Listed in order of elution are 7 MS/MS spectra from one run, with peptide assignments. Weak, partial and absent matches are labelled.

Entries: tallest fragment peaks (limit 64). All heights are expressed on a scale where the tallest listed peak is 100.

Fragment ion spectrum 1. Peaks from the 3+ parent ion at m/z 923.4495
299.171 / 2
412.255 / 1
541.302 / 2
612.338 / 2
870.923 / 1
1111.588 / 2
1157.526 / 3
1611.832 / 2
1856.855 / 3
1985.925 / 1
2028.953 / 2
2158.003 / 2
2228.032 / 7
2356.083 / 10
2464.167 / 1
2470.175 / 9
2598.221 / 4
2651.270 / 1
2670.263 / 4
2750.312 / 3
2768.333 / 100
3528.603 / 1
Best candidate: VAQLEAQC[Carbamidomethyl]QEPC[Carbamidomethyl]KDTVQIHDITGK
Estimated confidence: probable, 90%
Peak assignments: b3 299.17; b4 412.26; b5 541.30; b6 612.34; y15 2+ 870.92; b10 1157.53; y14 1611.83; b17 1985.93; y17 2028.95; y19 2228.03; b21 2464.17; y21 2470.18; y22 2598.22; y23-H2O 2651.27; precursor 2768.33

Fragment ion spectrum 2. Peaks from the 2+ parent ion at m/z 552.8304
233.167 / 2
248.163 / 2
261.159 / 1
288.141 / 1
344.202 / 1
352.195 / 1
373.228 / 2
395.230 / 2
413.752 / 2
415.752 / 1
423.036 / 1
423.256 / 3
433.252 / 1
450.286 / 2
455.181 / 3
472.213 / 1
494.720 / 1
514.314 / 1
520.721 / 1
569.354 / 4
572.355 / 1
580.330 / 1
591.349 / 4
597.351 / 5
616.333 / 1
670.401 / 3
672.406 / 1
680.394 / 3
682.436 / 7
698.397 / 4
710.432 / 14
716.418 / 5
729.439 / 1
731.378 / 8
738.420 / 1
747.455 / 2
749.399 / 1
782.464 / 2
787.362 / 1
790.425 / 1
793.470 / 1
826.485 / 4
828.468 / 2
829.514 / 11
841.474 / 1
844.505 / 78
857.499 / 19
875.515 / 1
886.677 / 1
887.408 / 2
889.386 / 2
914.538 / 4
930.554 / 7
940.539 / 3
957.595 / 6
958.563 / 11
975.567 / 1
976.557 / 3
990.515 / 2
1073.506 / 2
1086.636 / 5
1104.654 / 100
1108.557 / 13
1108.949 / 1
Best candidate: FLPRPVFTK
Estimated confidence: confident, 99%
Peak assignments: a2 233.17; y2 248.16; b2 261.16; y3 395.23; y7-H2O 2+ 413.75; internal-PRPV 450.29; b4 514.31; y5 591.35; internal-PRPVF 597.35; a6 682.44; internal-PRPVFT 698.40; b6 710.43; y6-H2O 729.44; y6 747.46; y7-H2O 826.49; a7 829.51; y7 844.51; b7 857.50; a8 930.55; b8-H2O 940.54; y8 957.60; b8 958.56; precursor 1104.65

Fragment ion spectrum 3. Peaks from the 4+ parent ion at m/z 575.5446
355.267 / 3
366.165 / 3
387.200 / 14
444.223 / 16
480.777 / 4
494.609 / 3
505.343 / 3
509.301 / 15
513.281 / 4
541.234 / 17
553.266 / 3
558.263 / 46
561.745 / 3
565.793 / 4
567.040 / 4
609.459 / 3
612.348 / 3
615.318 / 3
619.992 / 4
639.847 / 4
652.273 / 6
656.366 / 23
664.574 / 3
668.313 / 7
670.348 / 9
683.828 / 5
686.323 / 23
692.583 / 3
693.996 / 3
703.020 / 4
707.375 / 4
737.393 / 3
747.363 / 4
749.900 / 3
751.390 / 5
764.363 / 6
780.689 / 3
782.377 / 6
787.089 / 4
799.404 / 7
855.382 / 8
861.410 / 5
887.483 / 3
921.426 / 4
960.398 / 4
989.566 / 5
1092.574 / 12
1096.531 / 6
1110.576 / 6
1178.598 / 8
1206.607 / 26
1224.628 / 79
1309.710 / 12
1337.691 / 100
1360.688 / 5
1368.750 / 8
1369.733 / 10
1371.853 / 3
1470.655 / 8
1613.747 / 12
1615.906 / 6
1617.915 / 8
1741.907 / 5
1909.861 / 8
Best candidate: KLISVDTEHSNIYLQNGPDR
Estimated confidence: probable, 90%
Peak assignments: b3 355.27; y3 387.20; y4 444.22; y5-NH3 541.23; y5 558.26; y6-H2O 668.31; y6 686.32; y7-NH3 782.38; y7 799.40; b10-H2O 1092.57; b10 1110.58; b11-H2O 1206.61; b11 1224.63; a12 1309.71; b12 1337.69; b15 1741.91

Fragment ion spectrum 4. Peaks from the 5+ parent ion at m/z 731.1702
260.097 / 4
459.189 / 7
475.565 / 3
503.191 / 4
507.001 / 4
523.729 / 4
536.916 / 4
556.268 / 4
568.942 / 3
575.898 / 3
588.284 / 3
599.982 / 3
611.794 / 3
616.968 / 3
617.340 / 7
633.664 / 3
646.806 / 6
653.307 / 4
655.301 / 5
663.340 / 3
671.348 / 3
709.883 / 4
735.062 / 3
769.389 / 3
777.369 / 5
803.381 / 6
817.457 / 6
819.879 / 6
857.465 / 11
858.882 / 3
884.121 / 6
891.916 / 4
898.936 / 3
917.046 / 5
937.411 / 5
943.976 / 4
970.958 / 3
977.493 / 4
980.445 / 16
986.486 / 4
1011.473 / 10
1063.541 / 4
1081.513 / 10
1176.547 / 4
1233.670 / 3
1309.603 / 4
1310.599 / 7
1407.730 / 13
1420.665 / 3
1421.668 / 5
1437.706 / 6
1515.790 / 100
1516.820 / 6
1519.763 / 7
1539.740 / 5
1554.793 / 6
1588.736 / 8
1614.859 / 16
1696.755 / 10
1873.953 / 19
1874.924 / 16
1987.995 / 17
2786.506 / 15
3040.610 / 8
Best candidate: IEPSSSHVAEGQTLDLNC[Carbamidomethyl]VVPGQAHAQVTWHKR
Estimated confidence: probable, 90%
Peak assignments: internal-DLNC[Carbamidomethyl] 503.19; b12 2+ 611.79; y10 2+ 617.34; b13-H2O 2+ 653.31; y17 3+ 663.34; y12 2+ 709.88; y15 2+ 857.47; y10 1233.67; y13 1515.79; y14 1614.86; y16 1873.95; y17 1988.00

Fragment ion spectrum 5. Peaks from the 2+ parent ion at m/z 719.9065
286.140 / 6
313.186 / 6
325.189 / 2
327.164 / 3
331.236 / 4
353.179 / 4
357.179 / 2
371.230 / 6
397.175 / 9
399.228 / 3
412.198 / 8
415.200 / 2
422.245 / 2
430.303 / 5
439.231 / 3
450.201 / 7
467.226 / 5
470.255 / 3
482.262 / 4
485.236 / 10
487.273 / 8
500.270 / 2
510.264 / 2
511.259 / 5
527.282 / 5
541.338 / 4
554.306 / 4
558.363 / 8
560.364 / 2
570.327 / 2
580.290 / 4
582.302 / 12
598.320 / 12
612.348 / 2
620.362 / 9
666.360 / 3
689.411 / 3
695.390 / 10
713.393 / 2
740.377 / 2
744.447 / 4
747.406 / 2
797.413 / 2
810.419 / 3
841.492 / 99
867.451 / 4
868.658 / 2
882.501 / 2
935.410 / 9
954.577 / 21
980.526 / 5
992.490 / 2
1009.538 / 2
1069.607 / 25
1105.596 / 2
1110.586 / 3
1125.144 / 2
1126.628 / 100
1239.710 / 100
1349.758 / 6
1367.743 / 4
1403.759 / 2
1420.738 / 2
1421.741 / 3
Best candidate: AQLGDLPWQVAIK
Estimated confidence: confident, 99%
Peak assignments: internal-LGD 286.14; b3 313.19; y3 331.24; b4-NH3 353.18; internal-PWQ 412.20; y4 430.30; b5-H2O 467.23; b5 485.24; y5-NH3 541.34; y5 558.36; a6 570.33; internal-PWQVA 582.30; b6 598.32; y11 2+ 620.36; internal-PWQVAI 695.39; y6 744.45; y7 841.49; y8 954.58; b9-NH3 992.49; y9 1069.61; y10 1126.63; y11 1239.71; y12-H2O 1349.76

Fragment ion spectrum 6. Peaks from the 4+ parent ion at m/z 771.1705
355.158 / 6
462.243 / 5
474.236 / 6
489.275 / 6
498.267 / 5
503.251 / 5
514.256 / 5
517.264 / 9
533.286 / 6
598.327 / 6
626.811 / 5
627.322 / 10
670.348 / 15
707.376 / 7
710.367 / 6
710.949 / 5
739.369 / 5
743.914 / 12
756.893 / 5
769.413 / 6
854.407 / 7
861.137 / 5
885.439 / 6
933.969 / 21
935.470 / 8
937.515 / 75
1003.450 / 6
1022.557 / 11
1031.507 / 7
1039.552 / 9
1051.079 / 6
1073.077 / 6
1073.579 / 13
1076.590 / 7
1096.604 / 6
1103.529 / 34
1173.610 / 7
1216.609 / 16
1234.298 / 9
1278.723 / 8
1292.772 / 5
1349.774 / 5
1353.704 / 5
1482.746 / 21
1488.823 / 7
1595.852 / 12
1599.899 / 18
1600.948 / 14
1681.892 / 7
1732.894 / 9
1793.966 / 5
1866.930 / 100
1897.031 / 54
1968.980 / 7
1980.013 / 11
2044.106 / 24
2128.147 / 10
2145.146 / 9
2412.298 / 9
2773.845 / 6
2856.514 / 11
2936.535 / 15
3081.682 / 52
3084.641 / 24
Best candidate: TPALHFKSVGFHLPSREFQVPTFTIPK
Estimated confidence: possible, 50%
Alternatives: DLFSTFTITRLQETTLVANQLREAASR, unlikely, 5%
Peak assignments (top candidate): y17 2+ 1022.56; y18 2+ 1051.08; y16 1897.03; y17 2044.11; precursor 3081.68
Probable second peptide in the scan: FLVHDSFWALPEQFLGNKVDSYGGSLR, charge 4, m/z 771.39; its peaks: y5 489.28; y7 739.37; b9 1103.53; b10 1216.61; y17 1866.93; y18 1980.01

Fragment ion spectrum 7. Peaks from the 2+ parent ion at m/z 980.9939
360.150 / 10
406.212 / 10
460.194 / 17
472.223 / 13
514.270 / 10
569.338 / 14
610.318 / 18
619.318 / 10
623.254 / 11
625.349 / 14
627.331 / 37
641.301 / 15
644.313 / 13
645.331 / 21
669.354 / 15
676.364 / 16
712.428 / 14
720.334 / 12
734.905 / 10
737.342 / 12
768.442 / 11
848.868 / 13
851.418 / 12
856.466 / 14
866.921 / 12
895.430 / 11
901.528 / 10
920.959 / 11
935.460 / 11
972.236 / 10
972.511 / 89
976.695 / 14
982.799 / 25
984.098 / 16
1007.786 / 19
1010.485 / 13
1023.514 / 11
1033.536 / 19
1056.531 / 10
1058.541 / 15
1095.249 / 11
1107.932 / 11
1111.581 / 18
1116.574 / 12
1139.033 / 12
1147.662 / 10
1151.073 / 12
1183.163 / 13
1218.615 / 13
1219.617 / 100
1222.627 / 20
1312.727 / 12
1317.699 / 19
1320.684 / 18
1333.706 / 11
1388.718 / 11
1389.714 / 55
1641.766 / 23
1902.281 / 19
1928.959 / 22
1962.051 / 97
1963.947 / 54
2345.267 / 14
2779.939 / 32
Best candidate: QMAEIAVNAVLTVADMER
Estimated confidence: probable, 90%
Peak assignments: b4 460.19; b6 644.31; y6 720.33; b10-NH3 1010.49; y9 1033.54; y11 1218.62; y12 1317.70; y13 1388.72

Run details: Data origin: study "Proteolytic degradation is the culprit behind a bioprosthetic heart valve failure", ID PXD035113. The specimen is from Homo sapiens. The enzyme used for digestion was trypsin. The experiment used maXis as its mass spectrometer.